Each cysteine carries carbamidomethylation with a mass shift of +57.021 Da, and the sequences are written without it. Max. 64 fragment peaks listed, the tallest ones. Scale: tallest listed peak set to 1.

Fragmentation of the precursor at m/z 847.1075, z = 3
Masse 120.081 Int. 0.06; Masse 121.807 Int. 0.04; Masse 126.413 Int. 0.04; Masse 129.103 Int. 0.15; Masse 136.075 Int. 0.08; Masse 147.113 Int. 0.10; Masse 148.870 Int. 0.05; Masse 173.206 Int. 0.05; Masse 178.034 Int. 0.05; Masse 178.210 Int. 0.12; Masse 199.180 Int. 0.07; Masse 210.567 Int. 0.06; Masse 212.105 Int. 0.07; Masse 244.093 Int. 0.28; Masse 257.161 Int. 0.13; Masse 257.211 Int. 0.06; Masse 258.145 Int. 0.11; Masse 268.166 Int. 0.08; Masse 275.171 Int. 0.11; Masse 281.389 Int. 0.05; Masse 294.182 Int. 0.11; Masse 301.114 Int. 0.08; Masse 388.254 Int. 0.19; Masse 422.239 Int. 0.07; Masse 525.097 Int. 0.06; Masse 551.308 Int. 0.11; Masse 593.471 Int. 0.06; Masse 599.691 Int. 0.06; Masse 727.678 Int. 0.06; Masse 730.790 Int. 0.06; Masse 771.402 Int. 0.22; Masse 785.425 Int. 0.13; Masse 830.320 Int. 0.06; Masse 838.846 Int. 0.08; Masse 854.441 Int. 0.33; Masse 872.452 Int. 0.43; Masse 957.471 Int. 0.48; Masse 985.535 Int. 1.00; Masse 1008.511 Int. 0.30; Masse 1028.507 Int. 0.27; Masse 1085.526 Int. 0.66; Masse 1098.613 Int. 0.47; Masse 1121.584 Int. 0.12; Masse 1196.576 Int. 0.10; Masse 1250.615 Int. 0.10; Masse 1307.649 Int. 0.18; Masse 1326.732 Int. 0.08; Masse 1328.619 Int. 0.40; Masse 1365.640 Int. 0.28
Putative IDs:
#1 KYDGPPLTLLIDQGAGDSFYIQK, very strong
Elemental formula: C117H179N27O36; Theoretical neutral mass: 2538.3006 Da; Share of listed intensity explained: 69%; Bonds covered: 13 of 22; Protein: S-formylglutathione hydrolase (LOC113492641, A0A7E5VCK3); Residues: 246-268; Protein's organism: Trichoplusia ni; Measured neutral mass: 2538.301 Da
What each peak is: 120.08 = immonium F, 129.10 = y_1-H2O, 136.08 = immonium Y, 147.11 = y_1, 244.09 = int(DQ), 257.16 = y_2-H2O, 258.15 = y_2-NH3, 275.17 = y_2, 301.11 = int(DQG), 388.25 = y_3, 771.40 = b_7, 785.43 = y_6, 854.44 = b_8-H2O, 872.45 = b_8, 957.47 = y_8, 985.54 = b_9, 1028.51 = y_9, 1085.53 = y_10, 1098.61 = b_10, 1326.73 = b_12, 1328.62 = y_12

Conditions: Organisms in this study: Spodoptera frugiperda and Trichoplusia ni. Experimental condition: strain: High Five; material: cells; extract: tryptic peptides, high pH reversed-phase prefractionated; method: MaxQuant Andromeda peak list, HCD FTMS. Enzymatic digestion was performed using trypsin. Processing: isotope clusters collapsed and converted to charge 1; other peaks left as measured.